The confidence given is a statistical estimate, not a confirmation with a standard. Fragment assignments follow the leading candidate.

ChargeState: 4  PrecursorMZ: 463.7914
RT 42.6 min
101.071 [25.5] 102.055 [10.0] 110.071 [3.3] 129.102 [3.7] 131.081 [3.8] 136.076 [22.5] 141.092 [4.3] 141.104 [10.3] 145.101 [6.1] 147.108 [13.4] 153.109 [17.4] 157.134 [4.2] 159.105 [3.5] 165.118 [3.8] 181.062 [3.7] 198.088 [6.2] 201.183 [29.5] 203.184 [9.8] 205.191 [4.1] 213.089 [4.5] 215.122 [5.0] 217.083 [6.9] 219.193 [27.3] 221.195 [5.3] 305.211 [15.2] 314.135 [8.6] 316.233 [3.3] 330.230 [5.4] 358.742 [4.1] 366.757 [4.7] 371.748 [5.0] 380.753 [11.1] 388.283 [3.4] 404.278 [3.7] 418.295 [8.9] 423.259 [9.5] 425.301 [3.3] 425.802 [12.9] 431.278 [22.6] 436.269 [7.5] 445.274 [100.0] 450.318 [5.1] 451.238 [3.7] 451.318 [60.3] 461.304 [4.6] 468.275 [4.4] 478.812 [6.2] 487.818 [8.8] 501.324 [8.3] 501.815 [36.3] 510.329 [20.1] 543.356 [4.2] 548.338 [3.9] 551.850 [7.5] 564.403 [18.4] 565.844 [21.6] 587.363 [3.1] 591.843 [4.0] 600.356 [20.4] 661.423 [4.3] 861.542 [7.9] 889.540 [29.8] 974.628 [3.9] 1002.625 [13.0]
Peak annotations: 451.318 -> y(1) +K(itraq8) | 564.403 -> y(2) +L | 330.230 -> b(3)++ +(itraq8)-RVV | 380.753 -> b(4)++ +T | 889.540 -> b(5) +E | 445.274 -> b(5)++ | 1002.625 -> b(6) +L | 501.815 -> b(6)++ | 565.844 -> b(7)++ +Q | 543.356 -> b(2)-NH3 | 371.748 -> b(4)-H2O++ | 436.269 -> b(5)-H2O++ | 600.356 -> b(8)-H2O++ | 861.542 -> a(5) | 974.628 -> a(6) | 101.071 -> imm(Q) | 102.055 -> imm(E) | 305.211 -> intact tag
Best match: (itraq8)-RVVTELQSALK(itraq8)
Chance of being right: 0.99
Chemical formula: C68[13C]14H146N22[15N]2O23; Calculated monoisotopic mass: 1851.1403 Da; Intensity explained: 52%; Backbone bonds with an ion: 7 of 10; Protein match: Lipid-binding serum glycoprotein N-terminal domain-containing protein (A0A452FVB9); Location: 25-35; Protein's organism: Capra hircus; Order not fixed by the main ion series: R1-V3, S8-A9

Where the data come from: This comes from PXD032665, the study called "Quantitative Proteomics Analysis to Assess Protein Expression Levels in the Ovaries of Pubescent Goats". The sample under study is from Capra hircus. The sample: strain: Anhui white goat; material: ovary; itraq mix: prepubertal and pubertal ovaries. Cleavage enzyme: trypsin. These spectra were measured on Q Exactive HF.